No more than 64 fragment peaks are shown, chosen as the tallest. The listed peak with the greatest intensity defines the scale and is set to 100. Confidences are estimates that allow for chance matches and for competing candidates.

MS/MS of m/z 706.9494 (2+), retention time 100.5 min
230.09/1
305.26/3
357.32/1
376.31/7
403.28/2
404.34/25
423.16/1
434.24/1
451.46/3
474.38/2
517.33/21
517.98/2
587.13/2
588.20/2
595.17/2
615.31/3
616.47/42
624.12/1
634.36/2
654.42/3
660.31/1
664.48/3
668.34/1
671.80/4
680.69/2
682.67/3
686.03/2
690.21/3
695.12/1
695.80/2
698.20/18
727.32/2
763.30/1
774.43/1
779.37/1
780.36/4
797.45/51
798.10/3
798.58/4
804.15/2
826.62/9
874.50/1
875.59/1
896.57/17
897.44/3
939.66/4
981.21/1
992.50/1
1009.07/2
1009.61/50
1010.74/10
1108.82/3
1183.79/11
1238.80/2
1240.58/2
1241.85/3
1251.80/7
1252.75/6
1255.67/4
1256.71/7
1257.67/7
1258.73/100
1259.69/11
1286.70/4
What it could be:
  (+304.21)-VLVPLLANNR | 99%
Elemental formula: C58[13C]7H114N16[15N]2O16
Calculated monoisotopic mass: 1411.8836 Da
Precursor mass error: +0.5 ppm
Explained intensity: 52%
Protein: S-arrestin (Sag, P20443)
Species: Mus musculus
Neutral mass: 1411.884 Da
Cleavage: one end was not made by the enzyme
Stretches of unproven order: P4-L5
Fragment assignments:
ion	m/z
y3	403.28
y4	474.38
y7	797.45
y8	896.57
y9	1009.61
b1	404.34
b2	517.33
b3	616.47
b5	826.62
b6	939.66
b7	1010.74
b9	1238.80
a1	376.31
p-H2O(2+)	698.20
y8 M+1	897.44

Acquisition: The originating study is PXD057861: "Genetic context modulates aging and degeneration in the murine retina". Organism: Mus musculus. Conditions of this sample: material: retina; mixed conditions: nine mouse strains at 4, 12 and 18 months, both sexes, plus pooled carrier channel. Proteolysis: trypsin. The spectra come from Orbitrap Eclipse, and fragmentation was by CID. Expect fragment mass errors of up to 0.5 m/z.